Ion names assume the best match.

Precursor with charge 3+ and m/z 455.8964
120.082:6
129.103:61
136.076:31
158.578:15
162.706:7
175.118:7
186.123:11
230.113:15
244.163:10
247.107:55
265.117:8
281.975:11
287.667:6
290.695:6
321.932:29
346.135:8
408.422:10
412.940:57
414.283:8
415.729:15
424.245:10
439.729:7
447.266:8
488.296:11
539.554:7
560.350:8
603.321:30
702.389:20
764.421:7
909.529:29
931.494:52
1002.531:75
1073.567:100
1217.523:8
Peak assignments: 488.296 y4; 603.321 y5 +D; 702.389 y6 +V; 415.729 y7(2+) +Q; 931.494 y8 +T; 1002.531 y9 +A; 1073.567 y10 +A; 129.103 y1-18; 346.135 b3-18; 265.117 a2; 230.113 internal-TQ; 136.076 imm. Y
Candidate: EYAATQVDGQRK
Confidence: almost certain, 99%
Other candidates: none
PTMs: none; Elemental formula: C57H92N18O21; Calculated monoisotopic mass: 1364.6684 Da; Error: -0.8 ppm; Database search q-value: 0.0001; Protein: Isoleucine--tRNA ligase (ileS, Q8XA49); Residues: 128-139; Observed mass: 1364.667 Da

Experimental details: Sample: Escherichia coli. Experimental condition: strain: chi1488 (minicell-producing); material: minicells (cell poles); extract: anti-GFP pull-down of MS2-GFP-bound RNA, on-bead tryptic digest. Cleavage enzyme: trypsin. Spectrometer: Q Exactive Plus. Multiply charged fragments may be listed at their singly charged m/z, since the data were charge-deconvoluted.